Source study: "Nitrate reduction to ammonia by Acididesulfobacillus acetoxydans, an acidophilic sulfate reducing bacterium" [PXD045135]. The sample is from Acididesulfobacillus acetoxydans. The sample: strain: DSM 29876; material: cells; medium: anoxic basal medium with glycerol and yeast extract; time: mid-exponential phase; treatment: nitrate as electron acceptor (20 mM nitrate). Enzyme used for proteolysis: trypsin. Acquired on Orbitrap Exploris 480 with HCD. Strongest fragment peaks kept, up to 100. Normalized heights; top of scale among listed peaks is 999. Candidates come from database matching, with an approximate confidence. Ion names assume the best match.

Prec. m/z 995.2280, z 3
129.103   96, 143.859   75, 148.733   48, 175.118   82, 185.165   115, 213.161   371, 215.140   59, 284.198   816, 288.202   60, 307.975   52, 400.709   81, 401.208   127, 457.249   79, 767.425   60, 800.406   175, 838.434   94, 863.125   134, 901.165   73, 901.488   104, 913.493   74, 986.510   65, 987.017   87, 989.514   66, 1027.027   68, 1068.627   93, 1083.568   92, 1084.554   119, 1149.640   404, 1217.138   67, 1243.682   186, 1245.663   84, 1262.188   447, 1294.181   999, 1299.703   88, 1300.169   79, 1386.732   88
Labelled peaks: y25²⁺ at 1294.181; b3 at 284.198; y25-CH4SO²⁺ at 1262.188; b2 at 213.161; y8 at 800.406; a2 at 185.165; y20²⁺ at 1083.568; y24²⁺ at 1245.663; y1 at 175.118; y8²⁺ at 400.709; y5 at 457.249; y9 at 913.493; y19²⁺ at 1027.027; y23²⁺ at 1217.138
Top candidate: VLALPGPAVLEVRIPSDEDVLPM(+15.99)VPGGAR (strong, 90%)
Bonds covered: 11 of 28
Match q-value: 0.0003
Protein match: Acetolactate synthase (DEACI_2360, A0A8S0VX83)
Protein's organism: Acididesulfobacillus acetoxydans
Neutral mass: 2982.662 Da
Order taken from the database: V1-L2, P7-V9, E11-V20, P22-V24, P25-A28